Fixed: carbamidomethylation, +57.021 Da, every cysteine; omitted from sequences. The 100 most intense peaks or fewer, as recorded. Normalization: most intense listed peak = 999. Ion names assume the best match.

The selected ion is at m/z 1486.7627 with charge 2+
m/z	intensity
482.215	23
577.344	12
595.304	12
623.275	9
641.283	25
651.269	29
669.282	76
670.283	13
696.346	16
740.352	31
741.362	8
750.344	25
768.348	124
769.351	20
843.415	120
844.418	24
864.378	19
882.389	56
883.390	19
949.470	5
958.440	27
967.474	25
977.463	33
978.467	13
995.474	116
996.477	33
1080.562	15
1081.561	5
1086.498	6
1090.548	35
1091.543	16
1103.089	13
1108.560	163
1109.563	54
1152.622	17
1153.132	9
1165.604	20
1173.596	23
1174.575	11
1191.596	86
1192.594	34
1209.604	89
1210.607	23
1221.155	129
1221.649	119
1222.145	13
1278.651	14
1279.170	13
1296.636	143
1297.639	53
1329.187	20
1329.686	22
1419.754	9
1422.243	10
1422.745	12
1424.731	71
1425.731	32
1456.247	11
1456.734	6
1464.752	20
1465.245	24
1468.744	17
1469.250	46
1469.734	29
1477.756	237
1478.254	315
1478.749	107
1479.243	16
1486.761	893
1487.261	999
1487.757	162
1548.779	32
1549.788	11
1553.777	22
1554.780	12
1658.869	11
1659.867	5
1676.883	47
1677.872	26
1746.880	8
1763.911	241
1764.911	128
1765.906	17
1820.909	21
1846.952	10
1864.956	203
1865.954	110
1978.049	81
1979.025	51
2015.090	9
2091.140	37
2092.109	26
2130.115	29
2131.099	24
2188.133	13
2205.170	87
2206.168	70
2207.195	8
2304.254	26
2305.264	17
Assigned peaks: 482.215 [y3] | 595.304 [y4] | 641.283 [a6] | 651.269 [b6-H2O] | 669.282 [b6] | 670.283 [b6 isotope] | 696.346 [y5] | 740.352 [a7] | 741.362 [a7 isotope] | 750.344 [b7-H2O] | 768.348 [b7] | 769.351 [b7 isotope] | 843.415 [y6] | 844.418 [y6 isotope] | 864.378 [b8-H2O] | 882.389 [b8] | 883.390 [b8 isotope] | 958.440 [y7] | 977.463 [b9-H2O] | 978.467 [b9-H2O isotope] | 995.474 [b9] | 996.477 [b9 isotope] | 1080.562 [a10] | 1081.561 [a10 isotope] | 1086.498 [y8] | 1090.548 [b10-H2O] | 1091.543 [b10-H2O isotope] | 1103.089 [y18++] | 1108.560 [b10] | 1109.563 [b10 isotope] | 1152.622 [y19++] | 1153.132 [y19++ isotope] | 1191.596 [b11-H2O] | 1192.594 [b11-H2O isotope] | 1209.604 [b11] | 1210.607 [b11 isotope] | 1221.155 [y20++] | 1221.649 [y20++ isotope] | 1222.145 [y20++ 2nd isotope] | 1278.651 [y21++] | 1296.636 [y10] | 1297.639 [y10 isotope] | 1329.187 [y22++] | 1329.686 [y22++ isotope] | 1419.754 [b13] | 1422.243 [y24++] | 1422.745 [y24++ isotope] | 1424.731 [y11] | 1425.731 [y11 isotope] | 1477.756 [precursor-H2O++] | 1478.254 [precursor-H2O++ isotope] | 1478.749 [precursor-H2O++ 2nd isotope] | 1479.243 [precursor-H2O++ 3rd isotope] | 1486.761 [precursor++] | 1487.261 [precursor++ isotope] | 1487.757 [precursor++ 2nd isotope] | 1548.779 [b14] | 1549.788 [b14 isotope] | 1553.777 [y12] | 1554.780 [y12 isotope] | 1658.869 [b15-H2O] | 1659.867 [b15-H2O isotope] | 1676.883 [b15] | 1746.880 [y14-NH3] | 1763.911 [y14] | 1764.911 [y14 isotope] | 1765.906 [y14 2nd isotope] | 1846.952 [y15-H2O] | 1864.956 [y15] | 1865.954 [y15 isotope] | 1978.049 [y16] | 2015.090 [b18] | 2091.140 [y17] | 2130.115 [b19] | 2188.133 [y18-NH3] | 2205.170 [y18] | 2206.168 [y18 isotope] | 2304.254 [y19] | 2305.264 [y19 isotope]
Leading candidate: ESVTDHVNLITPLEKPLQN[+0.9840]FTLCFR
Reliability: 99%
Mods: deamidation on N19
Elemental formula: C133H210N34O41S
Calculated monoisotopic mass: 2971.5113 Da
Share of listed intensity explained: 93%
Bond coverage: 19 of 24
Precursor neutral mass: 2971.511 Da

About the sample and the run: The sample material stems from Homo sapiens. Sample conditions: material: lung tissue; clinical group: lung adenocarcinoma tumor; method: nanoLC-MS/MS, Q Exactive Plus, data-dependent, label-free. Peptides were generated by digestion with trypsin. Fragmentation was carried out by HCD.